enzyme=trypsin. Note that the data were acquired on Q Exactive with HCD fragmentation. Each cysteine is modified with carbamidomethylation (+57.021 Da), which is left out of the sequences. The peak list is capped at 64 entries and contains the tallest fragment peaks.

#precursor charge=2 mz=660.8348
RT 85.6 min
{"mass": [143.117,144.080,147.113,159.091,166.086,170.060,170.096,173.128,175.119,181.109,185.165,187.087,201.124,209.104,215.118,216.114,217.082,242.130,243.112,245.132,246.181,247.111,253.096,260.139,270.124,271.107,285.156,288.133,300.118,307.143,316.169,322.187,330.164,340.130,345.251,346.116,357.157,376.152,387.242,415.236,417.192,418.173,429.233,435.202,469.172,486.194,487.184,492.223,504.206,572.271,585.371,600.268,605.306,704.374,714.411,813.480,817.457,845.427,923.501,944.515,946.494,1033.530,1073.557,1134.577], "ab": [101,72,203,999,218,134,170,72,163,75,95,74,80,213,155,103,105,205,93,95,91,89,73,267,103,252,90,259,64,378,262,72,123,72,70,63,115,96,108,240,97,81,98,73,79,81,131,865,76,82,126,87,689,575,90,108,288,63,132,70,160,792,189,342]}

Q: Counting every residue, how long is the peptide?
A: Length: 11 residues.

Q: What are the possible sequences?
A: WTSEIVIGQCK
Posterior probability: 0.99

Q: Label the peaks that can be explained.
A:
147.113  y1
159.091  Imm-W
217.082  internal-SE
260.139  a2
270.124  b2-H2O
288.133  b2
307.143  y2
330.164  internal-SEI
346.116  internal-GQC
357.157  b3-H2O
417.192  y3-H2O
418.173  y3-NH3
429.233  internal-SEIV
435.202  y3
486.194  b4-H2O
492.223  y4
504.206  b4
605.306  y5
704.374  y6
817.457  y7
946.494  y8
1033.530  y9
1134.577  y10

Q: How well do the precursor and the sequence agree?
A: theoretical_mz=660.8345; error=+0.5 ppm.

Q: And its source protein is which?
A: Histidine-rich glycoprotein (Hrgl1, A6JS41), residues 105 to 115; number of other genes with the same peptide: 1.

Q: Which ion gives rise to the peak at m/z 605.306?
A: The peak at m/z 605.306 is assigned to y5, which represents the last 5 residues (IGQCK), charge 1+.

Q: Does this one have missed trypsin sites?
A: No missed cleavages.